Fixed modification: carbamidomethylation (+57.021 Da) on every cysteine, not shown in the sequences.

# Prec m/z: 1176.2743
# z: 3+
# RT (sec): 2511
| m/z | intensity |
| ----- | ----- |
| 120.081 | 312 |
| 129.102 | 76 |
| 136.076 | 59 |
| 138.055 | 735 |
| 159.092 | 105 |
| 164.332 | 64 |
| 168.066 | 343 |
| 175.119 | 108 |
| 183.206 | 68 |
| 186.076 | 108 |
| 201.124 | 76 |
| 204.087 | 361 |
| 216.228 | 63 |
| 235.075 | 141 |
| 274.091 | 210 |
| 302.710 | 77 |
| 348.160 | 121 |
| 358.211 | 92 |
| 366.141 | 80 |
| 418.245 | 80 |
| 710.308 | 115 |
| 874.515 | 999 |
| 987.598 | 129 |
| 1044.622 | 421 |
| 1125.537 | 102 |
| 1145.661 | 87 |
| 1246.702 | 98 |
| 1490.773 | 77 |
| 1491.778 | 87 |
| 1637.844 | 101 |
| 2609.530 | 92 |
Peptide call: M(+15.99)SLSSFSVNRPFLFFIFEDTTGLPLFVGSVR
Confidence in the match: probable
Next best: none close
Mods: oxidation on M1 | Precursor error: +0.1 ppm | Backbone bonds with an ion: 12 of 30 | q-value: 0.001 | Organism: Homo sapiens
Peak labels:
120.081	imm(F)
175.119	y1
201.124	SL internal
235.075	b2
348.160	b3
358.211	PFL internal
418.245	y4
874.515	y8
987.598	y9
1044.622	y10
1125.537	b10
1145.661	y11
1246.702	y12
1490.773	y14
1491.778	y14 iso1
1637.844	y15

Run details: This sample is of Homo sapiens origin. Experimental condition: material: serum; clinical group: HLA-conferred type 1 diabetes risk. Proteolysis was carried out with trypsin. Instrument and fragmentation method: Q Exactive HF, HCD.